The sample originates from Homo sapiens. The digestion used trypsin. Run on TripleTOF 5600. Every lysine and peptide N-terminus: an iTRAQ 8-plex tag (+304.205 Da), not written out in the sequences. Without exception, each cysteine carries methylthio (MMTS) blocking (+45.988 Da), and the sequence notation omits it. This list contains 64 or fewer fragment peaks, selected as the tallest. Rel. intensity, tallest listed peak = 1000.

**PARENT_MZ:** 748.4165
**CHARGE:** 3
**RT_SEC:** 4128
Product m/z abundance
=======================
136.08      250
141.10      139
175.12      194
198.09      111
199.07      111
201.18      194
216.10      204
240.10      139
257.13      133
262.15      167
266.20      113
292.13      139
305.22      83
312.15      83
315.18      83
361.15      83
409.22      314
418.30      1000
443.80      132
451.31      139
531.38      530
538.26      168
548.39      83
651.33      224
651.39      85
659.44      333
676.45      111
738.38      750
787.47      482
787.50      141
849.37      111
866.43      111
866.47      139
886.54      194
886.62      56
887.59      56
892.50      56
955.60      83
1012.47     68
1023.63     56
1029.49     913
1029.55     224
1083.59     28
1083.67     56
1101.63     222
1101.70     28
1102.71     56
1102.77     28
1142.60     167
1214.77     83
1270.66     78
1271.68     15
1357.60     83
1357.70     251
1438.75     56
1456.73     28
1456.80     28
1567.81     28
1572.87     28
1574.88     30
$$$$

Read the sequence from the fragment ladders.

From precursor m/z 748.4165 and charge 3+, the neutral mass comes to 2242.228 Da.

y series read C-terminus first; origin at water plus a proton (19.018):
y1 175.12: +156.10 = R
y2 262.15: +87.03 = S
y3 409.22: +147.07 = F
y4 538.26: +129.04 = E
y5 651.33: +113.07 = L/I
y6 738.38: +87.05 = S
y7 866.43: +128.05 = Q
y8 1029.49: +163.06 = Y
y? 1456.73: +427.24 = a gap that this step does not resolve
Subtracting the last y ion from MH+: 786.50 = a gap that this step does not resolve

Stepping through the b ions from the N-terminus, beginning from a proton (1.007):
b1 418.30: +417.29 = L/I with the terminal +304.21
b2 531.38: +113.08 = L/I
b3 659.44: +128.06 = Q
b4 787.50: +128.06 = Q

So far the sequence reads LLQQ<427.24>YQSLEFSR, with masses in place of the unread parts. L is written for L/I.

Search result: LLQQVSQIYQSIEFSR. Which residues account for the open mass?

427.24 Da is VSQI, whose residues add up to 427.243.
The whole peptide comes to 2242.226 Da, against 2242.228 measured.

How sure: 99%
Peaks accounted for:
  175.12 y1 +R
  262.15 y2 +S
  409.22 y3 +F
  538.26 y4 +E
  651.33 y5 +I
  738.38 y6 +S
  866.43 y7 +Q
  1029.49 y8 +Y
  1142.60 y9 +I
  1270.66 y10 +Q
  1357.70 y11 +S
  1456.73 y12 +V
  418.30 b1 +L
  531.38 b2 +L
  659.44 b3 +Q
  787.50 b4 +Q
  1012.47 y8-NH3
  1438.75 y12-H2O
  955.60 b6-H2O
  1574.88 b11-H2O
  216.10 SQ internal
  257.13 QQ internal
  292.13 YQ internal
  136.08 Y immonium